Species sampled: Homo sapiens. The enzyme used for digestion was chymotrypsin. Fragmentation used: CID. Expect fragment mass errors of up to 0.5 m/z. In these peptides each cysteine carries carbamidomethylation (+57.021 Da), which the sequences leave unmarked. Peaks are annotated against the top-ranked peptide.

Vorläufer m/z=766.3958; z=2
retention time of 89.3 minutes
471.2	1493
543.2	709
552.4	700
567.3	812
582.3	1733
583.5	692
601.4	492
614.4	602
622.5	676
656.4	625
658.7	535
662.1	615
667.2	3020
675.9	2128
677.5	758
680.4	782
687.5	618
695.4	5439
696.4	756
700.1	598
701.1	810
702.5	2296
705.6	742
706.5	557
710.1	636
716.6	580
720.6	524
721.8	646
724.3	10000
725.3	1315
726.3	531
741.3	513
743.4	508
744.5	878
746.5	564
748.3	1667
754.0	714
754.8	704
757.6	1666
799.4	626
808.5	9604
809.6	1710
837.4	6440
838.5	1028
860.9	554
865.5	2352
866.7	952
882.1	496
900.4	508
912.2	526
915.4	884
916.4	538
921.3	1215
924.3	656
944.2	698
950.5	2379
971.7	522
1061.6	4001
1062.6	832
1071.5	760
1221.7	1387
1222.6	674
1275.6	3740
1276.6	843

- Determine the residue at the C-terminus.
  Residue: tyrosine (Y).

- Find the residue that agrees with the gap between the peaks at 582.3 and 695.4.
  The difference is 113.1, which corresponds to leucine or isoleucine (L/I), residue mass 113.1.

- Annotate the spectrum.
  471.2 y3 +CEY; 667.2 y5 +PV; 724.3 y6 +G; 837.4 y7 +L; 950.5 y8 +I; 1275.6 y11 +PDL; 702.5 y12++ +K; 582.3 b6; 695.4 b7 +I; 808.5 b8 +L; 865.5 b9 +G; 1061.6 b11 +PV; 1221.7 b12 +C; 675.9 b13++ +E; 677.5 b7-H2O; 757.6 parent-H2O++; 583.5 b6 isotope; 696.4 b7 isotope; 725.3 y6 isotope; 809.6 b8 isotope; 838.5 y7 isotope; 866.7 b9 isotope; 1062.6 b11 isotope; 1222.6 b12 isotope; 1276.6 y11 isotope

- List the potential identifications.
  GAKPDLILGPVCEY
Probability: 99%

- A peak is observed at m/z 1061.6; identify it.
  That's b11 at m/z 1061.6, in other words the first 11 residues (GAKPDLILGPV), charge 1+.